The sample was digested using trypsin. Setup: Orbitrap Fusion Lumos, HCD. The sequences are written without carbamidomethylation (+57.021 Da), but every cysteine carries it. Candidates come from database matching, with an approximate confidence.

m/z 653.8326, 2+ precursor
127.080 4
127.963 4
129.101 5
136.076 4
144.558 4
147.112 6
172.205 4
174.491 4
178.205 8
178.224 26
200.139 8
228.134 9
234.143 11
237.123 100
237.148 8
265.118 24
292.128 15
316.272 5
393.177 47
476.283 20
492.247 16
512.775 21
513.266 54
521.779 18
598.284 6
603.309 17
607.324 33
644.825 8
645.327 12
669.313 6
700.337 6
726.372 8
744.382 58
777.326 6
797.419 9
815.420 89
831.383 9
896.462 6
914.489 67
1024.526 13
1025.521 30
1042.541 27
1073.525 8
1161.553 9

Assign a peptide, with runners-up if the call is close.
TYQVAHMK(+114.04)SK (near certain)

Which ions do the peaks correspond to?
129.101 [y1-H2O] | 136.076 [imm. Y] | 147.112 [y1] | 200.139 [internal QV-CO] | 228.134 [internal QV] | 234.143 [y2] | 237.123 [a2] | 265.118 [b2] | 292.128 [internal YQ] | 393.177 [b3] | 476.283 [y3] | 492.247 [b4] | 512.775 [y8-H2O^2+] | 513.266 [y8-NH3^2+] | 521.779 [y8^2+] | 603.309 [y9^2+] | 607.324 [y4] | 644.825 [p-H2O^2+] | 700.337 [b6] | 726.372 [y5-H2O] | 744.382 [y5] | 815.420 [y6] | 831.383 [b7] | 914.489 [y7] | 1025.521 [y8-NH3] | 1042.541 [y8] | 1073.525 [b8]

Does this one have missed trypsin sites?
No missed cleavages.